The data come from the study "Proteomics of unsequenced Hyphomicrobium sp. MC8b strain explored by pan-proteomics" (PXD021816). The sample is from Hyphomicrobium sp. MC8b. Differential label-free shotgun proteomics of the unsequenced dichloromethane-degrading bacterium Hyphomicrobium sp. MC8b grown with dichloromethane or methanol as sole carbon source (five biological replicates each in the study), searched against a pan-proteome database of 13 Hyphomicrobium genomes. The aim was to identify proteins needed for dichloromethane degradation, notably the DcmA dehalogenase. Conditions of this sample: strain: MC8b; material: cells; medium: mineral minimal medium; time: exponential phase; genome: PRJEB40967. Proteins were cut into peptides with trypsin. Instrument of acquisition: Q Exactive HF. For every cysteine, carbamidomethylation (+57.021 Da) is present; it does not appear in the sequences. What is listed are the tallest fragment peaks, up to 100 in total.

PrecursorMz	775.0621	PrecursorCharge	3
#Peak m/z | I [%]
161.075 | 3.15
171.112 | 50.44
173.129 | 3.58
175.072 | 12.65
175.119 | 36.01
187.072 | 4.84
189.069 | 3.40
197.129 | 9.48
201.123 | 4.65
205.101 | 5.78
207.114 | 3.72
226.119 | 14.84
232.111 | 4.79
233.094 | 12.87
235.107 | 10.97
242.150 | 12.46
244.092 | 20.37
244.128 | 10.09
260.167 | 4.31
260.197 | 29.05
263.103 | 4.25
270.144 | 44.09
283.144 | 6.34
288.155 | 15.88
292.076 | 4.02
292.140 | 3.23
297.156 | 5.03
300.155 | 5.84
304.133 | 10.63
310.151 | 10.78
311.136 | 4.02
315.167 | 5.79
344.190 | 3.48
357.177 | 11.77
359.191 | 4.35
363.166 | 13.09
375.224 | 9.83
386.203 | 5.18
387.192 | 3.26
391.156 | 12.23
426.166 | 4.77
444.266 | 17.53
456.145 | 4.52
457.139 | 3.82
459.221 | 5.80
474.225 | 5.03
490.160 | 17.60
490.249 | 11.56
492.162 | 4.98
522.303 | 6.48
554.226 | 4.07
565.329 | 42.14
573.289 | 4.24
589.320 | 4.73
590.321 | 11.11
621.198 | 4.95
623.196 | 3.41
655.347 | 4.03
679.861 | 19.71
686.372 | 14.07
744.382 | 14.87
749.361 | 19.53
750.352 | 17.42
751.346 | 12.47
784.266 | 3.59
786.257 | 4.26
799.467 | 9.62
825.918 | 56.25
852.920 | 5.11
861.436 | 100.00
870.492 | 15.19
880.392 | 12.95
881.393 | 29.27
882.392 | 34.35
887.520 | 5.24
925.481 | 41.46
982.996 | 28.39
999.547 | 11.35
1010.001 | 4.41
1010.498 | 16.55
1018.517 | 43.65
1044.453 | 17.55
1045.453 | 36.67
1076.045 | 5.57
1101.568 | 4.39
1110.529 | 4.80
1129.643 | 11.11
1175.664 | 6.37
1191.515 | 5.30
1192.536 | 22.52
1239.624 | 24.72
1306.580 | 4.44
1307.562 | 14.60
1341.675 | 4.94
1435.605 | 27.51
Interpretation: SSIADKAYENDLEALLQMRR
Conf.: 99%
Runners-up: n/a
Precursor mass error: +0.3 ppm
Intensity explained: 51%
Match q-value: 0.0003
Precursor neutral mass: 2322.164 Da
Ion assignments:
| m/z | ion |
|---|---|
| 173.13 | SI-CO internal |
| 175.07 | b2 |
| 175.12 | y1 |
| 187.07 | AD internal |
| 201.12 | SI internal |
| 207.11 | AY-CO internal |
| 235.11 | AY internal |
| 242.15 | LQ internal |
| 244.09 | EN internal |
| 244.13 | DK internal |
| 270.14 | b3-H2O |
| 288.16 | b3 |
| 300.16 | IAD internal |
| 315.17 | ADK internal |
| 359.19 | b4 |
| 386.20 | ADKA internal |
| 444.27 | y7^2 |
| 474.23 | b5 |
| 565.33 | y9^2 |
| 573.29 | y4-NH3 |
| 590.32 | y4 |
| 655.35 | b7-H2O |
| 679.86 | y11^2 |
| 686.37 | y5-NH3 |
| 744.38 | y12^2 |
| 799.47 | y6-NH3 |
| 825.92 | y13^2 |
| 852.92 | y14-NH3^2 |
| 861.44 | y14^2 |
| 870.49 | y7-NH3 |
| 887.52 | y7 |
| 925.48 | y15^2 |
| 983.00 | y16^2 |
| 999.55 | y8-NH3 |
| 1010.00 | y17-NH3^2 |
| 1018.52 | y17^2 |
| 1129.64 | y9 |
| 1341.68 | y11-NH3 |